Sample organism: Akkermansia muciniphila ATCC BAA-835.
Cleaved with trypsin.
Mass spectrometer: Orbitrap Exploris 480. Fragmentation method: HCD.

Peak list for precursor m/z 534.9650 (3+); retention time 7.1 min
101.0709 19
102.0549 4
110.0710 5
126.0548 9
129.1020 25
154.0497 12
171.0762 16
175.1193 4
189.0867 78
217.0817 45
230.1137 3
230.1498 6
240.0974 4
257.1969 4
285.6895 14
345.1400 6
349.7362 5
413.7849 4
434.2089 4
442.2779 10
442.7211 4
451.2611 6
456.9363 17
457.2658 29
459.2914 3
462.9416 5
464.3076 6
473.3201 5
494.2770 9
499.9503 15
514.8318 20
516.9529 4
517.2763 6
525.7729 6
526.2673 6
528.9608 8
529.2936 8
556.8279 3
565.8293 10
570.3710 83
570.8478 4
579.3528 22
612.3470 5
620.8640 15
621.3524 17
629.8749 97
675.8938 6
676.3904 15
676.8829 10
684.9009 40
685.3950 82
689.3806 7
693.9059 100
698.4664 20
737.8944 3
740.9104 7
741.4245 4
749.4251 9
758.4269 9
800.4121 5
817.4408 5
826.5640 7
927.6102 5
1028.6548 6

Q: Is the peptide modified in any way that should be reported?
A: No, none to report.

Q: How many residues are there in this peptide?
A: 14 amino acid residues.

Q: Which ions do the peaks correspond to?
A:
473.32  y4
570.37  y5 +P
285.69  y5^2
698.47  y6 +K
349.74  y6^2
826.56  y7 +K
413.78  y7^2
927.61  y8 +T
464.31  y8^2
1028.65  y9 +T
514.83  y9^2
579.35  y10^2 +E
629.87  y11^2 +T
693.91  y12^2 +Q
462.94  y12^3
758.43  y13^2 +E
217.08  b2 +SE
345.14  b3 +Q
129.10  y1-18
684.90  y12-18^2
685.40  y12-17^2
749.43  y13-18^2
189.09  a2
528.96  prec-18^3
529.29  prec-17^3
230.11  internal-QT
230.15  internal-TK
257.20  internal-KK
459.29  internal-TTKK
101.07  Q immonium
102.05  E immonium

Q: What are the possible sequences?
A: SEQTETTKKPGLRK [99%]